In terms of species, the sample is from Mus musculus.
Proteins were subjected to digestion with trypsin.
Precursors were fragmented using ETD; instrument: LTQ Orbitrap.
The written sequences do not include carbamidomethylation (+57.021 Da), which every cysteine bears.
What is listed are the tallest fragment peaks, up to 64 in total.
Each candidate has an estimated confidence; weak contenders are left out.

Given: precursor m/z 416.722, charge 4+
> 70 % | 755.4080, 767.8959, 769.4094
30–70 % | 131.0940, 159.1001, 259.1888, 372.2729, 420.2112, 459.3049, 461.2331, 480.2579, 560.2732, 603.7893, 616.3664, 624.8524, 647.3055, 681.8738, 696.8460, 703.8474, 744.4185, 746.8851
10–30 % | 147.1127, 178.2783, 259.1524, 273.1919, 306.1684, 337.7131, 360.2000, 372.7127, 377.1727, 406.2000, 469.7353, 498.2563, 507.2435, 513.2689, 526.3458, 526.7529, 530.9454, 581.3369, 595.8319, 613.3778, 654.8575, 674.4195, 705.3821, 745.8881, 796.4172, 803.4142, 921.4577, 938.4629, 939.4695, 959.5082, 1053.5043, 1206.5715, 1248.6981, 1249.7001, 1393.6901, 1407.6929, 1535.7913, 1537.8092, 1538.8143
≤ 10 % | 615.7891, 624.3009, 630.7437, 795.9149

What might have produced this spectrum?
1) GVVRPSMSQCSSLKK 99%

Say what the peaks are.
131.09 -> z1, 147.11 -> y1, 259.19 -> z2, 273.19 -> c3, 372.27 -> z3, 372.71 -> c7++, 459.30 -> z4, 461.23 -> z8++, 480.26 -> c9++, 526.35 -> c5, 526.75 -> z9++, 530.95 -> z14+++, 560.27 -> c10++, 603.79 -> c11++, 613.38 -> c6, 647.31 -> c12++, 696.85 -> z12++, 703.85 -> c13++, 744.42 -> c7, 767.90 -> c14++, 795.91 -> z14++, 921.46 -> z8, 959.51 -> c9, 1053.50 -> z9+H, 1206.57 -> c11, 1393.69 -> z12+H

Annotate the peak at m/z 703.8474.
For m/z 703.8474, the assignment is c13++: the first 13 residues (GVVRPSMSQCSSL), charge 2+.